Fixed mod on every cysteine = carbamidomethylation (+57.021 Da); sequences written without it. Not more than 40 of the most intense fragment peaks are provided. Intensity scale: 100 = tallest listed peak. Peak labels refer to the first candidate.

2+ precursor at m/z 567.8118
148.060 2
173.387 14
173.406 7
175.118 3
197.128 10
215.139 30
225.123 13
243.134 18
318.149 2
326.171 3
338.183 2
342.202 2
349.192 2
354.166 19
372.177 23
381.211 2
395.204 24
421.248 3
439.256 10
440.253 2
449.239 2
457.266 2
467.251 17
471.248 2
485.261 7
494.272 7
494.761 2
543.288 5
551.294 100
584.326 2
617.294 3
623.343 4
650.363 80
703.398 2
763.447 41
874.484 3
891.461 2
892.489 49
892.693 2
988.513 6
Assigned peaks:
175.12 → y1
338.18 → y2
395.20 → y3
494.27 → y4
551.29 → y5
650.36 → y6
763.45 → y7
892.49 → y8
243.13 → b2
372.18 → b3
485.26 → b4
584.33 → b5
874.48 → y8-H2O
225.12 → b2-H2O
354.17 → b3-H2O
467.25 → b4-H2O
623.34 → b6-H2O
215.14 → a2
457.27 → a4
342.20 → int EIV
Best candidate: Q[Deamidated]LEIVGVGYR [0.99]
Calculated mass: 1133.6081 Da | Intensity explained: 84% | Bonds covered: 8 of 9 | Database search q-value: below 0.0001 | Protein: Large ribosomal subunit protein uL6 (rplF, A0A0D8FYR3) | Position in protein: 86-95 | Taxon: Ferrimicrobium acidiphilum | Neutral mass: 1133.609 Da

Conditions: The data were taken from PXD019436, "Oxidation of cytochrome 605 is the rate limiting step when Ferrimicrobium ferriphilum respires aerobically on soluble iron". The sample was sourced from Ferrimicrobium acidiphilum DSM 19497. Sample details: run type: fraction series; strain: DSM 19497; material: cells; fraction: basic reverse phase fraction 08. The proteins had been digested by trypsin. MS/MS on Orbitrap Fusion, fragmentation by HCD.